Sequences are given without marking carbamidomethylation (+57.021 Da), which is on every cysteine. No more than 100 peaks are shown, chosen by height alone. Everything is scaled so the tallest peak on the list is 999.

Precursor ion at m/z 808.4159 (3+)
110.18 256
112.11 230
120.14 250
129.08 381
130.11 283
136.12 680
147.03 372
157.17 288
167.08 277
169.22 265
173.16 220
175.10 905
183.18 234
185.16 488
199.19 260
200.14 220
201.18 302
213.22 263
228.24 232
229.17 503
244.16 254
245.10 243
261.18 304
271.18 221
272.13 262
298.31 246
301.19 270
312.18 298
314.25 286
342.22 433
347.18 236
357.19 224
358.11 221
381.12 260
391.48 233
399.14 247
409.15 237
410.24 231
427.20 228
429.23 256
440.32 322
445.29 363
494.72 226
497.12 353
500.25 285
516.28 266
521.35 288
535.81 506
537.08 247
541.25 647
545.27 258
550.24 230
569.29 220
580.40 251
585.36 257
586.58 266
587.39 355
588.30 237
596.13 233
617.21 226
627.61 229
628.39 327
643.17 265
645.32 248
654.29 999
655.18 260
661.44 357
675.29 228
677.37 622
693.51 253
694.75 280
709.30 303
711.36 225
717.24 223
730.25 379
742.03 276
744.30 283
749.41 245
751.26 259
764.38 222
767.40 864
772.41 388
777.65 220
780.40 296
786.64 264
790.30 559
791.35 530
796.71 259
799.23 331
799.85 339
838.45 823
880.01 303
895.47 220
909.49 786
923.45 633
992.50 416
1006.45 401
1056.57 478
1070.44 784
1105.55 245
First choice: NNIAHM[+31.9898]LIMPSLM[+15.9949]AAIITQHR
Confidence: 80%
Other possibilities: NNIAHMLIM[+31.9898]PSLM[+15.9949]AAIITQHR [5%]
These differ only in where the modification sits.
Precursor neutral mass: 2422.226 Da
Peak labels (top candidate):
175.10  y1
312.18  y2
440.32  y3
541.25  y4
271.18  y4 2+
654.29  y5
767.40  y6
838.45  y7
909.49  y8
1056.57  y9
585.36  y10 2+
677.37  y12 2+
799.85  y14 2+
1006.45  y17 2+
229.17  b2
342.22  b3
550.24  b5
357.19  b6 2+
1070.44  b9
535.81  b9 2+
992.50  b18 2+
314.25  a3
110.18  imm H
655.18  y5 M+1

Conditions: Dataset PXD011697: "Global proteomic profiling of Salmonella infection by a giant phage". The sample material stems from Salmonella phage SPN3US. Sample details: material: cells; medium: M9CA medium with glucose. Enzymatic digestion was performed using trypsin. The mass spectrometer used for acquisition was Orbitrap Fusion Lumos. Fragment m/z values are accurate only to about 0.5.